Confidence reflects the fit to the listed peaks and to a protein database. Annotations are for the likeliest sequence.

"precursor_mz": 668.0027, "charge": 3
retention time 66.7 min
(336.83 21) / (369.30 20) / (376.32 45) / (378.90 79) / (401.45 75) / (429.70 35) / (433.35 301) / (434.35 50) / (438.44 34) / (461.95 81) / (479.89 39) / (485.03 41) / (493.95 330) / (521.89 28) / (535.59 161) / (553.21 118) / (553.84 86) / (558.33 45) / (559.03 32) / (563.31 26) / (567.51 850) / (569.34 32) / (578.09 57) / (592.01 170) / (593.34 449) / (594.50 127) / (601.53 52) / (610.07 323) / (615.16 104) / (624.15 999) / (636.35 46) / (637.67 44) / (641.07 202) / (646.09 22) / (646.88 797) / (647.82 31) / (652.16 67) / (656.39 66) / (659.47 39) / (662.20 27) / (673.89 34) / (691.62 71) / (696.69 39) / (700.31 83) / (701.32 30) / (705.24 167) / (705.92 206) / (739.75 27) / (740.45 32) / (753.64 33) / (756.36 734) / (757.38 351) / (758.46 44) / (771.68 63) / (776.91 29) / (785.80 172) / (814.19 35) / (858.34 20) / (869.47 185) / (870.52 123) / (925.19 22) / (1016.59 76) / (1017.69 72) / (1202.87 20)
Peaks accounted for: y1 = 376.32, b6^2 = 429.70, y2 = 433.35, y2 M+1 = 434.35, b7^2 = 493.95, b3 = 563.31, b8^2 = 567.51, y3 = 593.34, y3 M+1 = 594.50, y8^2 = 601.53, b9-18^2 or b9-17^2 = 615.16, b9^2 = 624.15, b4 = 700.31, b4 M+1 = 701.32, b10^2 = 705.24, y4 = 756.36, y4 M+1 = 757.38, b11^2 = 785.80, b6 = 858.34, y5 = 869.47, y5 M+1 = 870.52, y6 = 1016.59
Ranking:
1) (tmt)-EGM(ox)HTGQFIYC(cam)GK(tmt) (prob. 0.99)
PTMs: a TMT 6/10/11-plex tag on the N-terminus, oxidation on M3, carbamidomethylation on C11 and a TMT 6/10/11-plex tag on K13
Calculated mass: 2000.9854 Da
Precursor mass error: +0.4 ppm
Share of listed intensity explained: 60%
Cleavages seen: 10 of 12
Protein: 60S ribosomal protein L8-3 (PAPYR_2809, A0ABQ8UP62)
Species: Paratrimastix pyriformis
Specificity: one end was not made by the enzyme

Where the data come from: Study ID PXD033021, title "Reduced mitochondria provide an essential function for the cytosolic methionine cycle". The biological source of the sample is Paratrimastix pyriformis. The sample: material: cells; tmt channels: differential centrifugation subcellular fractions (LOPIT). Digest: trypsin. Acquisition: CID on Orbitrap Fusion. Fragments were measured at unit resolution, so match them within 0.5 m/z.